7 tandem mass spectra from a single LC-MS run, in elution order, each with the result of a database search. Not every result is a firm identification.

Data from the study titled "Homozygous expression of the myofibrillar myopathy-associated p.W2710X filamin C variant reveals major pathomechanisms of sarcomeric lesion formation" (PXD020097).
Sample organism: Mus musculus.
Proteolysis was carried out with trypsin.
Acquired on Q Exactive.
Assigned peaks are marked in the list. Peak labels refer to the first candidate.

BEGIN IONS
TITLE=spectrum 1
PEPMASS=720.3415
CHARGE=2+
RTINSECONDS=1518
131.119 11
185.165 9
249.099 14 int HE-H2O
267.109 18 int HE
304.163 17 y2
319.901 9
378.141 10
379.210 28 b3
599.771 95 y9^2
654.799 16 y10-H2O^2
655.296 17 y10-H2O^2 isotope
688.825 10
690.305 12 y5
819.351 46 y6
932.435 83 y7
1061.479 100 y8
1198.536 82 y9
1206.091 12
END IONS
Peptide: IQHELEEAE[Carbamidomethyl]ER
Certainty: 0.25
Close rivals: IQHELEE[Carbamidomethyl]AEER (prob. 0.25); LQHELEE[Carbamidomethyl]AEER (prob. 0.25)
Neutral mass: 1438.668 Da

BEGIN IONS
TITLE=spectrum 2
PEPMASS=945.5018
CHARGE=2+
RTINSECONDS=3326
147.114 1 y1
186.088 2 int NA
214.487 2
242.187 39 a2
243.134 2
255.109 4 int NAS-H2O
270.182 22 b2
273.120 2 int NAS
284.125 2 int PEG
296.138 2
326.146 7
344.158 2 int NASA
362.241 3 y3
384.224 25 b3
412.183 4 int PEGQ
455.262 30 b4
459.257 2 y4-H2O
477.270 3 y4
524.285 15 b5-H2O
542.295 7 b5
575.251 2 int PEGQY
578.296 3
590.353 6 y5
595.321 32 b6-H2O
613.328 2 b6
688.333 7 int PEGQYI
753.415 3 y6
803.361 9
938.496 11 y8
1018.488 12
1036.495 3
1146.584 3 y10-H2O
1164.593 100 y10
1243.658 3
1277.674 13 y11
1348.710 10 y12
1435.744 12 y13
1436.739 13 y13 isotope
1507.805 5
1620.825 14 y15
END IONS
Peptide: [Carbamidomethyl]-VLNASAIPEGQYIDSKK
Certainty: 0.70
Close rivals: none in contention
Neutral mass: 1888.989 Da

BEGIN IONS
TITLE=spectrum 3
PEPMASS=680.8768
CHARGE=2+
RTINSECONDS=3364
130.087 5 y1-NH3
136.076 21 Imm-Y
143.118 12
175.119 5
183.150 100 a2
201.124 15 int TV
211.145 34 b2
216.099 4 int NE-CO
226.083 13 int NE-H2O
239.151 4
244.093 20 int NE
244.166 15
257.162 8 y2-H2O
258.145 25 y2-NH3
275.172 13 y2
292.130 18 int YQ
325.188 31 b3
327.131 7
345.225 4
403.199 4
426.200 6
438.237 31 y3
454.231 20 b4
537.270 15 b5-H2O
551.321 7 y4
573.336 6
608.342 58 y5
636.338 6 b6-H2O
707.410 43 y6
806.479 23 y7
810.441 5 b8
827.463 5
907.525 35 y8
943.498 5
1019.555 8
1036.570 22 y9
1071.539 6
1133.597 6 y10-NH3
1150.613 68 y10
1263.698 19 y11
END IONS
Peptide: PLNETVVGLYQK
Certainty: 0.99
Close rivals: none in contention
Theoretical neutral mass: 1359.7398 Da | Bonds covered: 10 of 11 | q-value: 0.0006 | Neutral mass: 1359.739 Da | Termini: one end was not made by the enzyme | Order not shown by the fragments: Q11-K12

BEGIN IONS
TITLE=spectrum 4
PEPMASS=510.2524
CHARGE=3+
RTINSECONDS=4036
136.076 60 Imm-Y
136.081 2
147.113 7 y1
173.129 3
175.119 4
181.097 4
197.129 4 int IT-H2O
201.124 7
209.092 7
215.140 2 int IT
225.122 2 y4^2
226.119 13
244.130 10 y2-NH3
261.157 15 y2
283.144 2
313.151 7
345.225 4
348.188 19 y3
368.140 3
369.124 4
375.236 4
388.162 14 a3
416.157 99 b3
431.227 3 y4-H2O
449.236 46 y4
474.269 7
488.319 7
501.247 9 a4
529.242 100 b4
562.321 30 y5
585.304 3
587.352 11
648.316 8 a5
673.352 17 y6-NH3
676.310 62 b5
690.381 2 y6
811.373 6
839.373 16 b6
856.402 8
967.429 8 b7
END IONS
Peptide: [Formyl]-SYHIFYQITSNK
Certainty: 0.90
Close rivals: none in contention
Theoretical neutral mass: 1527.7358 Da | Bonds covered: 9 of 11 | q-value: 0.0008 | Neutral mass: 1527.735 Da | Order not shown by the fragments: S1-H3

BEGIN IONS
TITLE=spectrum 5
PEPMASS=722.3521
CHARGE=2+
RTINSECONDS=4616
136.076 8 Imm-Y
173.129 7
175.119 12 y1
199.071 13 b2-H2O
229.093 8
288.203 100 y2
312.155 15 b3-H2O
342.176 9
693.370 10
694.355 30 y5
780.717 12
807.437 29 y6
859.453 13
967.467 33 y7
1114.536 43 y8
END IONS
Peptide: ESIFC[Carbamidomethyl]IQYN[Deamidated]IR
Certainty: 0.98
Close rivals: none in contention
Theoretical neutral mass: 1442.6864 Da | Bonds covered: 6 of 10 | Neutral mass: 1442.690 Da | Order not shown by the fragments: E1-I3, Q7-N9

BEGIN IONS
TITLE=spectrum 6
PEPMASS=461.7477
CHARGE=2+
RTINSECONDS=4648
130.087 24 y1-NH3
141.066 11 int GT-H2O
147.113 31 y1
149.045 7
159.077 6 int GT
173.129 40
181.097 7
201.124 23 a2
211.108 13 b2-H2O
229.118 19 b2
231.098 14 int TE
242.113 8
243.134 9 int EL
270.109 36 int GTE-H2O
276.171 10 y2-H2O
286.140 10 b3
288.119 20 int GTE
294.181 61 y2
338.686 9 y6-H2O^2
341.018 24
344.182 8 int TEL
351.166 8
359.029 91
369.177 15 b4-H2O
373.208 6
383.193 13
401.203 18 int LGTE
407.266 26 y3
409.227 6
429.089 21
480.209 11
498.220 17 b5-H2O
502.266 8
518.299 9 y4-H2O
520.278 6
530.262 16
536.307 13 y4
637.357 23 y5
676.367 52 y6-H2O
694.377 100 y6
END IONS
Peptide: [Formyl]-SLGTELFK
Certainty: 0.85
Close rivals: none in contention
Theoretical neutral mass: 921.4807 Da | Bonds covered: 6 of 7 | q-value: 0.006 | Neutral mass: 921.481 Da | Order not shown by the fragments: S1-L2

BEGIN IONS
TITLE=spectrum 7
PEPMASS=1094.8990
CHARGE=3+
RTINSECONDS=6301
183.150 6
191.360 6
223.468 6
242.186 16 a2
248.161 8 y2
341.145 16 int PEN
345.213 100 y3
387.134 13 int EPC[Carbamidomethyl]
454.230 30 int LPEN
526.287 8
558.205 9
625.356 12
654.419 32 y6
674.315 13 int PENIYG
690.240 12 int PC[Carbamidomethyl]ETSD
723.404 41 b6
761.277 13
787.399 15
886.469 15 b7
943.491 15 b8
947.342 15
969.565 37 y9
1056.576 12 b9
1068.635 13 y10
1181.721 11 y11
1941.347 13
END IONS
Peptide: [Carbamidomethyl]-VLPENIYGIGEPC[Carbamidomethyl]ETSDAVLVSEVPLVPTK
Certainty: 0.40
Close rivals: none in contention
Neutral mass: 3281.675 Da